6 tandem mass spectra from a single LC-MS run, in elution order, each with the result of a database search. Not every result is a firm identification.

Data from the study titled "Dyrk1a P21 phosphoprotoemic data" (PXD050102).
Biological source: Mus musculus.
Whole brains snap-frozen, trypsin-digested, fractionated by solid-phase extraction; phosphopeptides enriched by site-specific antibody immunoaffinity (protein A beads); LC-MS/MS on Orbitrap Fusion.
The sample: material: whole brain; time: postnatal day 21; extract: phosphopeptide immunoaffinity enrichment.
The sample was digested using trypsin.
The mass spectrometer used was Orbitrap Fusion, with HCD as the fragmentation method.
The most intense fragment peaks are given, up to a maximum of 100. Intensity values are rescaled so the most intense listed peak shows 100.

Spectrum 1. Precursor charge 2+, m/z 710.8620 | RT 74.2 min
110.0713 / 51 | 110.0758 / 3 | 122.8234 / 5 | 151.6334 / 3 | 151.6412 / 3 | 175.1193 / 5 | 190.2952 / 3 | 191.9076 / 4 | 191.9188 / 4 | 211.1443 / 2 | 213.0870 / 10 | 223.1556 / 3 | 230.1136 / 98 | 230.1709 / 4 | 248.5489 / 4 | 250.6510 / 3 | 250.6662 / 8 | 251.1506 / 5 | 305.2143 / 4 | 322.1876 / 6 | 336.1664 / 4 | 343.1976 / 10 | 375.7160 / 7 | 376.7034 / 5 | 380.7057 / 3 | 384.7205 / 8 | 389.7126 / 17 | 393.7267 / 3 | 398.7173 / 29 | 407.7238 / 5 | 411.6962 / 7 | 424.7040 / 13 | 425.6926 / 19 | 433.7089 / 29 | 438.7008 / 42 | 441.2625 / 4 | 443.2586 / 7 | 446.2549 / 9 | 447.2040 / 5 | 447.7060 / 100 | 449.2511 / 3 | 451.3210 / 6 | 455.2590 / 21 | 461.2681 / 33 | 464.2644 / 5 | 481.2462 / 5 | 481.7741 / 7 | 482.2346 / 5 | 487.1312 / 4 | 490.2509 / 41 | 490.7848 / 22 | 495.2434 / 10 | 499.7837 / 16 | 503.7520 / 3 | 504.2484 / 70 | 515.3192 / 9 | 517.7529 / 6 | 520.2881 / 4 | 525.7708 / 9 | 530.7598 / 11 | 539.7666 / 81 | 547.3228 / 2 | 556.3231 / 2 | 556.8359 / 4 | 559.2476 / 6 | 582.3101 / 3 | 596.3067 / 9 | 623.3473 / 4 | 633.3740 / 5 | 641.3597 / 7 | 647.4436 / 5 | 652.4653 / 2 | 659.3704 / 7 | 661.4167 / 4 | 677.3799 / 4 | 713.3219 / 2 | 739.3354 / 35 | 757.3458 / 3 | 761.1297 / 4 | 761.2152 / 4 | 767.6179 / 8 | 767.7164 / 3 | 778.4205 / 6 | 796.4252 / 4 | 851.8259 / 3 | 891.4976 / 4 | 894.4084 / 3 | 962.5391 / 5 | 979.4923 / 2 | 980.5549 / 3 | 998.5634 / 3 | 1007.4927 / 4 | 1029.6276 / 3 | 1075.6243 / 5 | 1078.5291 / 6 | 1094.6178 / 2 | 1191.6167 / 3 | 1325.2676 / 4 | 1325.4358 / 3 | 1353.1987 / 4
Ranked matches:
  [TMTpro]-SS[Phospho]PTHLALPN (0.60)
  [TMTpro]-S[Phospho]SPTHLALPN (0.35)
The peaks do not settle the modification site.
From protein: Probable E3 ubiquitin-protein ligase HECTD2 (Hectd2, Q8CDU6); Location: 75-84
Peak identities for the first candidate: 230.1136: y2 | 343.1976: y3 | 559.2476: b2 | 757.3458: b4 | 894.4084: b5 | 447.7060: b5^2+ | 1007.4927: b6 | 504.2484: b6^2+ | 1078.5291: b7 | 539.7666: b7^2+ | 1191.6167: b8 | 596.3067: b8^2+ | 213.0870: y2-NH3 | 461.2681: b2-H3PO4 | 659.3704: b4-H3PO4 | 739.3354: b4-H2O | 796.4252: b5-H3PO4 | 398.7173: b5-H3PO4^2+ | 438.7008: b5-H2O^2+ | 455.2590: b6-H3PO4^2+ | 495.2434: b6-H2O^2+ | 980.5549: b7-H3PO4 | 490.7848: b7-H3PO4^2+ | 530.7598: b7-H2O^2+ | 547.3228: b8-H3PO4^2+ | 979.4923: a6 | 211.1443: int LP | 223.1556: int HL-CO | 251.1506: int HL | 322.1876: int HLA | 336.1664: int PTH | 449.2511: int PTHL | 520.2881: int PTHLA | 633.3740: int PTHLAL | 110.0713: imm. H | 305.2143: cleaved tag

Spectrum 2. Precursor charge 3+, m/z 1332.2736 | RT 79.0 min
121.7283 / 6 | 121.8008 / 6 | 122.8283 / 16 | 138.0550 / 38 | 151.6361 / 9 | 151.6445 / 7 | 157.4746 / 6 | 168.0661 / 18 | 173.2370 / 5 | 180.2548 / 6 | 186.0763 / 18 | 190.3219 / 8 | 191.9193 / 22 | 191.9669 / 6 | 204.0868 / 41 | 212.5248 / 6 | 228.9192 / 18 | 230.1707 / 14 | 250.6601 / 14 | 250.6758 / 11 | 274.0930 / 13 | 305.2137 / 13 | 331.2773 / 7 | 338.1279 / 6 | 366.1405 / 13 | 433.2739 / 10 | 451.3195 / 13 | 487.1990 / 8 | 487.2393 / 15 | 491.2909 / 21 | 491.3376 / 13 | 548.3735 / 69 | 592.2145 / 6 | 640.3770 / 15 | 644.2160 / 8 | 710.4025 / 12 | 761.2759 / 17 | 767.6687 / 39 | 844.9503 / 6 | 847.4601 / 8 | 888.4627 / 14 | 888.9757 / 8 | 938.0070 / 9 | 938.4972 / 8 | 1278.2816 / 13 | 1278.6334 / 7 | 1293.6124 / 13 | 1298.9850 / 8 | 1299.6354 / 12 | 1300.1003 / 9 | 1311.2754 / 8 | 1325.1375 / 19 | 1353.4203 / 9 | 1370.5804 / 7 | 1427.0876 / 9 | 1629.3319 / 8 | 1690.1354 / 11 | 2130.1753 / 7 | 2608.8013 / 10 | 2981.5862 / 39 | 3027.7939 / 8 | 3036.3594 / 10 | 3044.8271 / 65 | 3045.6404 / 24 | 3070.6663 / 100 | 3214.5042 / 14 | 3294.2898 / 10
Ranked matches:
  [TMTpro]-YELHAGTESTPSVVVHVC[Carbamidomethyl]DS[Phospho]DM[Oxidation]EEEEDPK[TMTpro] with an M+1 precursor (0.55)
  something unlisted (0.45)
Peak identities: 451.3195: y1 | 548.3735: y2 | 710.4025: b3 | 847.4601: b4 | 888.4627: b14^2+ | 938.0070: b15^2+ | 305.2137: cleaved tag

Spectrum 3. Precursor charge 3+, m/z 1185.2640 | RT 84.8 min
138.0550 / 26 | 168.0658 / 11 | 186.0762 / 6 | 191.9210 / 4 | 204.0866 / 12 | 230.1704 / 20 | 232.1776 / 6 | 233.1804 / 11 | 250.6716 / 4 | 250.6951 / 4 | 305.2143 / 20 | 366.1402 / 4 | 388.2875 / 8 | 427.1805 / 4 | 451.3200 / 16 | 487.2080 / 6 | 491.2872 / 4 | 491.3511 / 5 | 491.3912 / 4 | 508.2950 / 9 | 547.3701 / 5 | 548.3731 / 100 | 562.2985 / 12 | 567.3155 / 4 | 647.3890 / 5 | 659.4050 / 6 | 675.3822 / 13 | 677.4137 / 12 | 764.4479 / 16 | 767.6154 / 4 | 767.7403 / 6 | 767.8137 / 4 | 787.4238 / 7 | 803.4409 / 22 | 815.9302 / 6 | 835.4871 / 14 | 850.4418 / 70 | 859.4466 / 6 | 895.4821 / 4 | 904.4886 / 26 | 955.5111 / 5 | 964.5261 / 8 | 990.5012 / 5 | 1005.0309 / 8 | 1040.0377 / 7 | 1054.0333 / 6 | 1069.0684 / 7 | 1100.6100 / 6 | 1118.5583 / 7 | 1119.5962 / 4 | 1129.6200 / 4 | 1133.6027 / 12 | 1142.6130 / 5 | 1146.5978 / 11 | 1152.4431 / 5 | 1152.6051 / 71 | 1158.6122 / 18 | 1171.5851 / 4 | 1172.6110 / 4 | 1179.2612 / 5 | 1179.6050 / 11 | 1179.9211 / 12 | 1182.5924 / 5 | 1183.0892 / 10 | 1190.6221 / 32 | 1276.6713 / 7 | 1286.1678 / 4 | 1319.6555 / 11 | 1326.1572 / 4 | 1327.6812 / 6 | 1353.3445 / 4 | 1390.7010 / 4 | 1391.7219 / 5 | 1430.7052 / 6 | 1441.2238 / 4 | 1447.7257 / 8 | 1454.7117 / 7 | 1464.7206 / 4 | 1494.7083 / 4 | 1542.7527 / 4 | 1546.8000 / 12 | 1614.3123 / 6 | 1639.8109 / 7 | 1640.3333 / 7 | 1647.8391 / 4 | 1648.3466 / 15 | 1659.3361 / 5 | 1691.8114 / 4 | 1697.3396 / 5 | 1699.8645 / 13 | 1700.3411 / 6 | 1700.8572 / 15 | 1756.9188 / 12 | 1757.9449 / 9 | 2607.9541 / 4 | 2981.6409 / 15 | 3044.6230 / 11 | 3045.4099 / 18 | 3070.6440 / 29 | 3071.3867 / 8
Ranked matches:
  [TMTpro]-PC[Carbamidomethyl]LQTPVTSERGS[Phospho]PIVQEPEEASEPK[TMTpro] (0.99)
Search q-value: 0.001; From protein: Ankyrin-2 (Ank2, Q8C8R3); Location: 3752-3777
Peak identities: 451.3200: y1 | 548.3731: y2 | 677.4137: y3 | 764.4479: y4 | 835.4871: y5 | 964.5261: y6 | 1190.6221: y8 | 1319.6555: y9 | 1447.7257: y10 | 1546.8000: y11 | 1756.9188: y13 | 562.2985: b2 | 675.3822: b3 | 803.4409: b4 | 904.4886: b5 | 1100.6100: b7 | 787.4238: b11^2+ | 815.9302: b12^2+ | 1054.0333: b16^2+ | 1182.5924: b18^2+ | 659.4050: y3-H2O | 1172.6110: y8-H2O | 1430.7052: y10-NH3 | 1276.6713: y21-H3PO4^2+ | 1699.8645: b13-H3PO4 | 850.4418: b13-H3PO4^2+ | 955.5111: b15-H3PO4^2+ | 1069.0684: b17-H3PO4^2+ | 1133.6027: b18-H3PO4^2+ | 1454.7117: b24-H3PO4^2+ | 1494.7083: b24-H2O^2+ | 647.3890: a3 | 1152.6051: prec-H3PO4^3+ | 1179.2612: prec-H2O^3+ | 427.1805: int PEEA | 567.3155: int PIVQE | 305.2143: cleaved tag | 1179.6050: prec-H2O^3+ iso1 | 1183.0892: b18^2+ iso1 | 1700.8572: b13-H3PO4 iso1

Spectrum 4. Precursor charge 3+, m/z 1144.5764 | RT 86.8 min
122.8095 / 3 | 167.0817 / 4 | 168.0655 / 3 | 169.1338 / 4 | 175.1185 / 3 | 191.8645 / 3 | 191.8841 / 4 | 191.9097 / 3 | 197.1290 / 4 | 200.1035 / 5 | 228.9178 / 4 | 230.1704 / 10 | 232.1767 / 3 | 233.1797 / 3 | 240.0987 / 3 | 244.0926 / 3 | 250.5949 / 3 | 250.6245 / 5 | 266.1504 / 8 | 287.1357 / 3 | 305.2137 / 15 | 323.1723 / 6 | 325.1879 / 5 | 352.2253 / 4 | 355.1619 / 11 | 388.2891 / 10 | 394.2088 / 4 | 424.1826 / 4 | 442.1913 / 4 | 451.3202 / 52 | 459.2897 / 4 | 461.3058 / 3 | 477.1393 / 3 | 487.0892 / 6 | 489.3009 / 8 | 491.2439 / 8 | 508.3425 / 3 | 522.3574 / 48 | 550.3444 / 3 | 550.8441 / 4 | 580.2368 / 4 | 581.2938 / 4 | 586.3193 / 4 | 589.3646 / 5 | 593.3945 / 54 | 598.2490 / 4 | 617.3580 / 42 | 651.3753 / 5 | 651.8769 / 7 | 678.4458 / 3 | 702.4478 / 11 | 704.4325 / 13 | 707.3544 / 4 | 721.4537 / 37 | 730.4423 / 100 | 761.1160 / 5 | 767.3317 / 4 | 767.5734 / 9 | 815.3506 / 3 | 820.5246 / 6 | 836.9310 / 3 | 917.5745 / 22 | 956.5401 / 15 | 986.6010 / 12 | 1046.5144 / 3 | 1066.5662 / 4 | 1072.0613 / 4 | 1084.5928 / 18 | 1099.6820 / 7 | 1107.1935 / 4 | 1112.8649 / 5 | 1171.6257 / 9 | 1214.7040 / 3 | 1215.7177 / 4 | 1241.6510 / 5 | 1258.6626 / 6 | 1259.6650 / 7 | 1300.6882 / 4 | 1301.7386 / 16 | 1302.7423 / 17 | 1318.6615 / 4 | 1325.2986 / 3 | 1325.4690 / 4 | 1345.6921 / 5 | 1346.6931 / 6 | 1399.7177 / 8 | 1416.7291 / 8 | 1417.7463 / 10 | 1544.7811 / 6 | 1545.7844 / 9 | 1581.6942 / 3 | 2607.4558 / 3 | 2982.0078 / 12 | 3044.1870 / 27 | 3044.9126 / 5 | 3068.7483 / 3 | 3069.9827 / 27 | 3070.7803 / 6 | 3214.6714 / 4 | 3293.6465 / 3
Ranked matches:
  [TMTpro]-T[Phospho]TIFEINAS[Phospho]SK[TMTpro]DPSSQMM[Oxidation]RAK[TMTpro] with an M+1 precursor (0.20)
  [TMTpro]-T[Phospho]TIFEINAS[Phospho]SK[TMTpro]DPSSQM[Oxidation]MRAK[TMTpro] with an M+1 precursor (0.20)
  [TMTpro]-T[Phospho]TIFEINASS[Phospho]K[TMTpro]DPSSQM[Oxidation]MRAK[TMTpro] with an M+1 precursor (0.15)
  [TMTpro]-TT[Phospho]IFEINAS[Phospho]SK[TMTpro]DPSSQM[Oxidation]MRAK[TMTpro] with an M+1 precursor (0.15)
  something unlisted (0.30)
The peaks do not settle the modification site.
Peak identities for the first candidate: 451.3202: y1 | 522.3574: y2 | 956.5401: y5 | 1084.5928: y6 | 1171.6257: y7 | 586.3193: y7^2+ | 1258.6626: y8 | 489.3009: b2-H3PO4 | 305.2137: cleaved tag | 1259.6650: y8 iso1

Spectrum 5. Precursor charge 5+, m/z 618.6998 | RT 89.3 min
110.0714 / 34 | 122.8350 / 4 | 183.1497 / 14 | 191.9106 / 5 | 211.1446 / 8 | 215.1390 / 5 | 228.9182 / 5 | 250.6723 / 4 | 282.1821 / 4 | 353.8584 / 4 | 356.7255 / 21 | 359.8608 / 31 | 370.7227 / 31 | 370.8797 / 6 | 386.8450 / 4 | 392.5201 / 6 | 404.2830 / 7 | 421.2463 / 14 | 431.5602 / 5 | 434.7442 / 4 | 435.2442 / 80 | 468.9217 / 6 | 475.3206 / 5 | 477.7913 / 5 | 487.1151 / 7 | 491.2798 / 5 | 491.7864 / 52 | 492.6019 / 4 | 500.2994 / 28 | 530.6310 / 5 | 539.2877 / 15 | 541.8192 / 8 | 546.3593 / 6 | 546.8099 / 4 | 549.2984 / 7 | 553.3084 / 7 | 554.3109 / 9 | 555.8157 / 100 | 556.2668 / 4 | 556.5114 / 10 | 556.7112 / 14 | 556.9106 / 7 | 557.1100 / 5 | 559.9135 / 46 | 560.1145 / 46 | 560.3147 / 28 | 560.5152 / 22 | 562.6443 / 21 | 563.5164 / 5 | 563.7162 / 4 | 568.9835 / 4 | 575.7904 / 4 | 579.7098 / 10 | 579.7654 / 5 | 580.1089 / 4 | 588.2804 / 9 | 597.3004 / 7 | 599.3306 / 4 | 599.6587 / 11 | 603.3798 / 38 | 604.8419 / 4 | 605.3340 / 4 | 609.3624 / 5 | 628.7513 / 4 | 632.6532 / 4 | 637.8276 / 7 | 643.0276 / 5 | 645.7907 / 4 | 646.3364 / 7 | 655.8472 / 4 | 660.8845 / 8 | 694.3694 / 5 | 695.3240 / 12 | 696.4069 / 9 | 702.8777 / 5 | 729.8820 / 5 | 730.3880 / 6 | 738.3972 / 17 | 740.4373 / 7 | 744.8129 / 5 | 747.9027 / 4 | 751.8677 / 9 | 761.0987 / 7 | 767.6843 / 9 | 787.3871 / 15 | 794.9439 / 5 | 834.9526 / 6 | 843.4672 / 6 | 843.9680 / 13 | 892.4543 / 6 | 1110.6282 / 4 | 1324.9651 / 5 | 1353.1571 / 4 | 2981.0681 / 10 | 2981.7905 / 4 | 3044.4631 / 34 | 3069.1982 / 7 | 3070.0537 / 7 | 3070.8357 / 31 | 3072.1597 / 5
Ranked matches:
  [TMTpro]-VAAGHELQPLAIVDQRPSS[Phospho]RAS[Phospho]S[Phospho]R (0.30)
  [TMTpro]-VAAGHELQPLAIVDQRPS[Phospho]SRAS[Phospho]S[Phospho]R (0.20)
  [TMTpro]-VAAGHELQPLAIVDQRPS[Phospho]S[Phospho]RASS[Phospho]R (0.15)
  [TMTpro]-VAAGHELQPLAIVDQRPS[Phospho]S[Phospho]RAS[Phospho]SR (0.15)
  something unlisted (0.20)
The peaks do not settle the modification site.
Peak identities for the first candidate: 404.2830: b1 | 475.3206: b2 | 546.3593: b3 | 603.3798: b4 | 740.4373: b5 | 370.7227: b5^2+ | 435.2442: b6^2+ | 491.7864: b7^2+ | 1110.6282: b8 | 555.8157: b8^2+ | 660.8845: b10^2+ | 696.4069: b11^2+ | 546.8099: b8-H2O^2+ | 282.1821: int PLA | 609.3624: int PLAIVD | 110.0714: imm. H

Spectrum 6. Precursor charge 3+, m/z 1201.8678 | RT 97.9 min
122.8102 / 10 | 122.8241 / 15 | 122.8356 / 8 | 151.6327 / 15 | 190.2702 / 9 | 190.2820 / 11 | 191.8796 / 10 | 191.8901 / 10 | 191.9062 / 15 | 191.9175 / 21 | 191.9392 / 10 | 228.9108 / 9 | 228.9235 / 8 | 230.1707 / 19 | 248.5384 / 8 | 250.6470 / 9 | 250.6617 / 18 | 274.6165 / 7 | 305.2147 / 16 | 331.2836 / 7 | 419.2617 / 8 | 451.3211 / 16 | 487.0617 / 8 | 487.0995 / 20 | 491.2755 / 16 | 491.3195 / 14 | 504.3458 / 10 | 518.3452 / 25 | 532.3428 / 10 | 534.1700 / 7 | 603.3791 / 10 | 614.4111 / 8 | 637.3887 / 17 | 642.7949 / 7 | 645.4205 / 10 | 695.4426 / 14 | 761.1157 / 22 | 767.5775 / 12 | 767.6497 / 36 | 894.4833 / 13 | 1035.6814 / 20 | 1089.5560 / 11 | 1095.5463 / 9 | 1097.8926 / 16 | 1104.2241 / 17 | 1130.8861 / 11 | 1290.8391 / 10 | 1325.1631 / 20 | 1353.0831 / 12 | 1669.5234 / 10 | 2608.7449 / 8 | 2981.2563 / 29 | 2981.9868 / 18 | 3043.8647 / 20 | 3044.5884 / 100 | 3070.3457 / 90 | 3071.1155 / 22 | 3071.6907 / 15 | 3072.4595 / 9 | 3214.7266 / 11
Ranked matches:
  [TMTpro]-NLAK[TMTpro]PGVTS[Phospho]TS[Phospho]DS[Phospho]EDEDDQEGEK[TMTpro] (0.25)
  [TMTpro]-NLAK[TMTpro]PGVTST[Phospho]S[Phospho]DS[Phospho]EDEDDQEGEK[TMTpro] (0.20)
  [TMTpro]-NLAK[TMTpro]PGVTS[Phospho]T[Phospho]S[Phospho]DSEDEDDQEGEK[TMTpro] (0.15)
  [TMTpro]-NLAK[TMTpro]PGVTS[Phospho]T[Phospho]SDS[Phospho]EDEDDQEGEK[TMTpro] (0.15)
  something unlisted (0.25)
The peaks do not settle the modification site.
Peak identities for the first candidate: 451.3211: y1 | 637.3887: y3 | 894.4833: y5 | 419.2617: b1 | 532.3428: b2 | 603.3791: b3 | 1035.6814: b4 | 518.3452: b4^2+ | 695.4426: b8^2+ | 504.3458: a2 | 305.2147: cleaved tag